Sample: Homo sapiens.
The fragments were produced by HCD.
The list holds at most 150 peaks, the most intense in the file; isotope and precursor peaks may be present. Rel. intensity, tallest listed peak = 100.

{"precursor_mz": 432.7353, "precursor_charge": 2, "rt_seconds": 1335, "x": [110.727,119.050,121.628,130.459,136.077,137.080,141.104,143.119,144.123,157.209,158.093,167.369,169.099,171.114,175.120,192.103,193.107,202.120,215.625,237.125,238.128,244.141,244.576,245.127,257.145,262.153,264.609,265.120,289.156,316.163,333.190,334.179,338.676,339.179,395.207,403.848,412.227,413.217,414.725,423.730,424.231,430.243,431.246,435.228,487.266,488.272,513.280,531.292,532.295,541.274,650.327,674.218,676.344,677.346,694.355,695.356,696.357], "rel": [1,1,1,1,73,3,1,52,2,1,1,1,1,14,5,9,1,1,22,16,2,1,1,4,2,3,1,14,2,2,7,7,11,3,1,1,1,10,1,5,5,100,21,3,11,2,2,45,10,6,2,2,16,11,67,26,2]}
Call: GLYTPASR (confident)
Molecular formula: C38H61N11O12; Mass error: +6.9 ppm; Matched intensity: 92%; Bonds covered: 6 of 7; Protein match: E3 ubiquitin-protein ligase ZNRF1 (ZNRF1, Q8ND25); Location: 70-77; Organism: Homo sapiens; Measured neutral mass: 863.456 Da; Residues the ladder does not order: G1-L2
Peak labels: 430.243 y(4), 136.077 Y immonium, 694.355 y(6), 143.119 a(2), 531.292 y(5), 695.356 y(6) iso1, 215.625 y(4)++, 431.246 y(4) iso1, 237.125 internal-YT-CO, 676.344 y(6)-H2O, 265.120 internal-YT, 171.114 b(2), 338.676 y(6)-H2O++, 677.346 y(6)-H2O iso1, 532.295 y(5) iso1, 413.217 y(4)-NH3, 334.179 b(3), 333.190 y(3), 175.120 y(1), 423.730 precursor-H2O++, 424.231 precursor-H2O++ iso1, 245.127 y(2)-NH3, 137.080 Y immonium iso1, 262.153 y(2), 435.228 b(4), 339.179 y(6)-H2O++ iso1, 238.128 internal-YT-CO iso1, 144.123 a(2) iso1, 257.145 y(5)-H2O++, 696.357 y(6) iso2, 513.280 y(5)-H2O, 169.099 internal-PA, 244.141 y(2)-H2O, 141.104 internal-PA-CO, 158.093 y(1)-NH3